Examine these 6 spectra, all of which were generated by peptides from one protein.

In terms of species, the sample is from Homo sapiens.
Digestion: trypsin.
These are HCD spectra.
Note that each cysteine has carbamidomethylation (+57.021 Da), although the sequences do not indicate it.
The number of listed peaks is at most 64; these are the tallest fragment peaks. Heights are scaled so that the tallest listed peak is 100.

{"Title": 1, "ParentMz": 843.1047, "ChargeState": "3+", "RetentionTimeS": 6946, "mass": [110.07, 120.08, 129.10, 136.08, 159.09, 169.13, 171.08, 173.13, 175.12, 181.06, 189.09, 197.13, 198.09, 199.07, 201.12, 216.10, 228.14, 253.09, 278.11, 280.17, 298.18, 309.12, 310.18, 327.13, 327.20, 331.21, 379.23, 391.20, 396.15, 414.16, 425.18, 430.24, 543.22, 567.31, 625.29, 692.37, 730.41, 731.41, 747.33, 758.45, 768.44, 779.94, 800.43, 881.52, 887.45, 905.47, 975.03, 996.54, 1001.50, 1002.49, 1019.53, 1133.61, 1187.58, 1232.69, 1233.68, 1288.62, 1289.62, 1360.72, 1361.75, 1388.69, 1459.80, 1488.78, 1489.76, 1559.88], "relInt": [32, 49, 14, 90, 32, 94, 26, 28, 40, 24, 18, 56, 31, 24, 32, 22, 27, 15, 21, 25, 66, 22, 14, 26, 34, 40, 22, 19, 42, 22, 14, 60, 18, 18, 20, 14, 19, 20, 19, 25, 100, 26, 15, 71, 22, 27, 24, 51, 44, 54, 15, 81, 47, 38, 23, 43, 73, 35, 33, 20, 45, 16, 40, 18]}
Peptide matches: {"ESQSFYNLVVQVHDLPQIPASR": "99%"}
Assigned peaks:
  175.12 y1
  430.24 y4
  768.44 y7
  881.52 y8
  996.54 y9
  1133.61 y10
  567.31 y10++
  1232.69 y11
  1360.72 y12
  1459.80 y13
  730.41 y13++
  779.94 y14++
  975.03 y17++
  199.07 b2-H2O
  327.13 b3-H2O
  414.16 b4-H2O
  189.09 a2
  327.20 internal NLV
  391.20 internal YNL
  425.18 internal FYN
  110.07 imm. H
  120.08 imm. F
  136.08 imm. Y

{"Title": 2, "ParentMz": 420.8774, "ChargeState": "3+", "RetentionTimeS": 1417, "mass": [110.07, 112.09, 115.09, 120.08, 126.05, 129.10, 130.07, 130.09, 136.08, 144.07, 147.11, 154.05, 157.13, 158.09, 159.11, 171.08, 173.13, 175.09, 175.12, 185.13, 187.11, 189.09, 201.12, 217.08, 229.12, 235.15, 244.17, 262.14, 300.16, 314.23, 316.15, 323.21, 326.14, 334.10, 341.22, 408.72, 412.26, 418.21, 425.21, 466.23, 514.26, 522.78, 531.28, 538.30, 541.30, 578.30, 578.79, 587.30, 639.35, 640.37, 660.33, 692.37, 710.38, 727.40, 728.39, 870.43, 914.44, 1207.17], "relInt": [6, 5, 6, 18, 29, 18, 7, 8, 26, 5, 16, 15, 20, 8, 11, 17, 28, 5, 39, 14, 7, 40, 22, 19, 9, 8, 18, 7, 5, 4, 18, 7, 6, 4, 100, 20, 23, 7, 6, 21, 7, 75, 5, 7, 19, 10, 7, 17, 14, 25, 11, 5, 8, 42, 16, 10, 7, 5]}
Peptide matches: {"SELDRELQDR": "99%"}
Assigned peaks:
  175.12 y1
  418.21 y3
  660.33 y5
  408.72 y6++
  466.23 y7++
  522.78 y8++
  587.30 y9++
  217.08 b2
  158.09 y1-NH3
  514.26 y4-NH3
  914.44 y7-NH3
  578.30 y9-H2O++
  578.79 y9-NH3++
  189.09 a2
  112.09 imm. R-NH3
Further peaks fit a co-eluting peptide: LSVEAPPK, charge 2, m/z 420.74; its peaks: y1 147.11, b2 201.12, y2 244.17, y3 341.22, y4 412.26, y5 541.30, y6 640.37, y7 727.40

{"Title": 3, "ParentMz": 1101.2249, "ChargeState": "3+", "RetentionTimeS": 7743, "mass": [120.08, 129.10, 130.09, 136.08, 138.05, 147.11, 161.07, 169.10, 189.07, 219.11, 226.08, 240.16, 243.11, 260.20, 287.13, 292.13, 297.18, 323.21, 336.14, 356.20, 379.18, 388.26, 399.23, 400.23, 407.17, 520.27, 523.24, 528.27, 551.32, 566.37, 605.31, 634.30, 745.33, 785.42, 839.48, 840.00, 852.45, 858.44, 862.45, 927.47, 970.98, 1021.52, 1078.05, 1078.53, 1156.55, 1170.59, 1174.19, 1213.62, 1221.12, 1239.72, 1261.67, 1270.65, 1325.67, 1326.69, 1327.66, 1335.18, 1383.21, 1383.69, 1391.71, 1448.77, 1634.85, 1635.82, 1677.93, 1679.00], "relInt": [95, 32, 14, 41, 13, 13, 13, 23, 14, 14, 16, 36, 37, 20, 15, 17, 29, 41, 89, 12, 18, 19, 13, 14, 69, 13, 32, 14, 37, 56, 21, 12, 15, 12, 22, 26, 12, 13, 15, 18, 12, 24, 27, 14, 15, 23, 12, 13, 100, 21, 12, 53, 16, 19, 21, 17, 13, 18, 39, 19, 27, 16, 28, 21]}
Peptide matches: {"GMFAINQVTGQLTTANVIDREEQSFYQLK": "99%"}
Assigned peaks:
  147.11 y1
  260.20 y2
  388.26 y3
  551.32 y4
  785.42 y6
  1327.66 y10
  970.98 y16++
  1021.52 y17++
  1078.05 y18++
  1170.59 y20++
  1221.12 y21++
  1270.65 y22++
  1391.71 y24++
  189.07 b2
  336.14 b3
  407.17 b4
  520.27 b5
  634.30 b6
  129.10 y1-H2O
  130.09 y1-NH3
  1325.67 y23-H2O++
  1383.21 y24-NH3++
  745.33 b7-NH3
  161.07 a2
  379.18 a4
  219.11 internal FA
  243.11 internal NQ
  287.13 internal TGQ
  292.13 internal YQ
  356.20 internal INQ
  120.08 imm. F
  136.08 imm. Y

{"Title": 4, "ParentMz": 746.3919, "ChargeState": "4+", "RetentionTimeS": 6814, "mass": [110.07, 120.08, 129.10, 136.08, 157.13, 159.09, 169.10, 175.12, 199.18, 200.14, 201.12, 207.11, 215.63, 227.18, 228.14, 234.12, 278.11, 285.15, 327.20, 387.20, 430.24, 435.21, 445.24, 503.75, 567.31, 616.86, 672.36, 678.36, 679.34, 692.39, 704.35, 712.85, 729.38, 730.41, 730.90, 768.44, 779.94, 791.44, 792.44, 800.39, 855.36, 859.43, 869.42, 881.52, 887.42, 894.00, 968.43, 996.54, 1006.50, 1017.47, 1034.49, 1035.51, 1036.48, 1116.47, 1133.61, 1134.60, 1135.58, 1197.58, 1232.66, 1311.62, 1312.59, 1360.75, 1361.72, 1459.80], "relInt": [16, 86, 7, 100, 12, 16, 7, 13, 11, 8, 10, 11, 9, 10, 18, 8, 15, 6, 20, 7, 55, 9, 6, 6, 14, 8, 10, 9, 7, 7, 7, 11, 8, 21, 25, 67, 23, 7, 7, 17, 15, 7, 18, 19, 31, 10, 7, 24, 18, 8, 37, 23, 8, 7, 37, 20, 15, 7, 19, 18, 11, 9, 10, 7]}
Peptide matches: {"ALDRESQSFYNLVVQVHDLPQIPASR": "99%"}
Assigned peaks:
  175.12 y1
  430.24 y4
  215.63 y4++
  768.44 y7
  881.52 y8
  996.54 y9
  1133.61 y10
  567.31 y10++
  1232.66 y11
  1360.75 y12
  1459.80 y13
  730.41 y13++
  779.94 y14++
  800.39 b7
  887.42 b8
  1034.49 b9
  1311.62 b11
  712.85 b12++
  207.11 y4-NH3++
  672.36 y12-NH3++
  869.42 b8-H2O
  435.21 b8-H2O++
  1017.47 b9-NH3
  157.13 a2
  859.43 a8
  1006.50 a9
  169.10 internal PA
  200.14 internal NL-CO
  228.14 internal NL
  278.11 internal YN
  327.20 internal NLV
  110.07 imm. H
  120.08 imm. F
  136.08 imm. Y
  730.90 y13++ isotope

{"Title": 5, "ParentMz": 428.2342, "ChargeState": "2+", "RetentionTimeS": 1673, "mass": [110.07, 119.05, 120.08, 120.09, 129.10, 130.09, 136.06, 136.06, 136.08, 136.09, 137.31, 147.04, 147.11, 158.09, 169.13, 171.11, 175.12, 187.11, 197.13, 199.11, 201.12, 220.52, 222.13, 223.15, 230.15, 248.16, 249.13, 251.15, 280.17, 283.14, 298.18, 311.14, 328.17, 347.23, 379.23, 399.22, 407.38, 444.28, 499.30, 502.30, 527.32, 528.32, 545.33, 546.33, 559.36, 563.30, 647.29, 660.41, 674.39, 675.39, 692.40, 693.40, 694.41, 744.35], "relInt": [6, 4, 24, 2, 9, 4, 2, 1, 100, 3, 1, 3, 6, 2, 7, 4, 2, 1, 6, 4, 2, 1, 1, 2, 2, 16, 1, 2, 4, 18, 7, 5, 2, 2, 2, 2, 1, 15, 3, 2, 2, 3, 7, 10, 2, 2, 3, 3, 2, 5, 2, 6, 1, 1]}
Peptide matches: {"YFTPVTK": "99%"}
Assigned peaks:
  147.11 y1
  248.16 y2
  347.23 y3
  444.28 y4
  545.33 y5
  692.40 y6
  311.14 b2
  129.10 y1-H2O
  130.09 y1-NH3
  230.15 y2-H2O
  527.32 y5-H2O
  674.39 y6-H2O
  283.14 a2
  169.13 internal PV-CO
  171.11 internal TP-CO
  197.13 internal PV
  199.11 internal TP
  201.12 internal VT
  280.17 internal TPV-H2O
  298.18 internal TPV
  399.22 internal TPVT
  120.08 imm. F
  136.08 imm. Y

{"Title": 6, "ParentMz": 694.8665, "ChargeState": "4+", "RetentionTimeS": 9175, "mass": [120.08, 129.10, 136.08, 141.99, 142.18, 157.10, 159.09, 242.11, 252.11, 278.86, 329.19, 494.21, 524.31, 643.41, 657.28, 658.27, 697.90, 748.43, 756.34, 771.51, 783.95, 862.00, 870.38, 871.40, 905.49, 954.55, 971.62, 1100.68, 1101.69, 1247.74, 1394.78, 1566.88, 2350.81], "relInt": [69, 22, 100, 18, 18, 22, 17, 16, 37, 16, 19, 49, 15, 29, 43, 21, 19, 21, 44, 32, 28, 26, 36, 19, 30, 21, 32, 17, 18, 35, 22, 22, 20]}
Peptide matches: {"NHNQYVNPSGVATFFESIKEILLR": "99%"}
Assigned peaks:
  643.41 y5
  771.51 y6
  971.62 y8
  1100.68 y9
  1247.74 y10
  1394.78 y11
  697.90 y11++
  748.43 y12++
  1566.88 y13
  783.95 y13++
  862.00 y15++
  905.49 y16++
  252.11 b2
  494.21 b4
  657.28 b5
  756.34 b6
  870.38 b7
  129.10 internal GV-CO
  157.10 internal GV
  242.11 internal PSG
  120.08 imm. F
  136.08 imm. Y

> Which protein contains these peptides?
Protocadherin Fat 4 (FAT4, Q6V0I7).